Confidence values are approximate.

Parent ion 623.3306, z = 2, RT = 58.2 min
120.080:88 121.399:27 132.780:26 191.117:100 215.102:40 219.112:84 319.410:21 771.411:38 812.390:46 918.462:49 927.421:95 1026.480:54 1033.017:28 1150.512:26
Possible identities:
- VDIFNFYLSK: 90%
Precursor mass error: +2.0 ppm; Share of listed intensity explained: 30%; Source protein: ATP-dependent zinc metalloprotease YME1 homolog (ymel-1, P54813); Organism: Caenorhabditis elegans; Residues the ladder does not order: V1-D2, N5-K10
Labelled peaks: imm(F) at 120.080; b2 at 215.102; y6 at 771.411; y7 at 918.462

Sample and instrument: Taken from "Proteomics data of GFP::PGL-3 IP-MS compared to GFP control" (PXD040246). The biological source of the sample is Caenorhabditis elegans. Sample details: material: embryos; treatment: heat stress (26 °C); extract: GFP-Trap immunoprecipitation. The sample was digested using trypsin. Spectra from Orbitrap Exploris 480, fragmentation method HCD.